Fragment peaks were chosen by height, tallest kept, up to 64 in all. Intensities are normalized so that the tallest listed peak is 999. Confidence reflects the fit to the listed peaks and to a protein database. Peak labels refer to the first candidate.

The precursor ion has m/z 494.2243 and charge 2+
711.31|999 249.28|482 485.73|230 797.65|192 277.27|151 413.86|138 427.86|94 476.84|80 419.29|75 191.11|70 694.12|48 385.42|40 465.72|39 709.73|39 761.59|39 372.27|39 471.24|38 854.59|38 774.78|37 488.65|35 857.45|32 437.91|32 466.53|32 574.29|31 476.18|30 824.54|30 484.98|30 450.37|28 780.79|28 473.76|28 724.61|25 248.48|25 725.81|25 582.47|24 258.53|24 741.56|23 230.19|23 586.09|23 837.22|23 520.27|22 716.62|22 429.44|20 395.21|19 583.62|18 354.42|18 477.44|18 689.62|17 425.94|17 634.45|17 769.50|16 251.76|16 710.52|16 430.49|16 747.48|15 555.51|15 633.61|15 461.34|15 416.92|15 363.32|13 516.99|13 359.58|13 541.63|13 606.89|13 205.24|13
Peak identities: {"y(2)": 191.11, "y(6)": 711.31, "y(7)": 824.54, "b(2)": 277.27, "b(4)": 520.27, "b(6)": 797.65, "b(7)": 854.59, "b(7)^2": 427.86, "y(4)-H2O": 450.37, "a(2)": 249.28}
Peptide candidates:
  YIKDNYGD | 99%
Molecular formula: C44H62N10O16 | Calculated monoisotopic mass: 986.4345 Da | Error: -0.5 ppm | Cleavages seen: 5 of 7 | Measured neutral mass: 986.434 Da | Cleavage: one end was not made by the enzyme | Stretches of unproven order: K3-D4, N5-Y6

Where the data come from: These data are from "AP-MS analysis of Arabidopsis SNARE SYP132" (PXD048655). The sample is from Arabidopsis thaliana. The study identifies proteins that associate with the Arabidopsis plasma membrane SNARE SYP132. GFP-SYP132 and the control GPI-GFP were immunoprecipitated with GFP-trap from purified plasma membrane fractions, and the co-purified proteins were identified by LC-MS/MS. Protease for the digest: trypsin. Setup: LTQ Orbitrap Elite, CID. Fragment masses are of low resolution, good to about 0.5 m/z.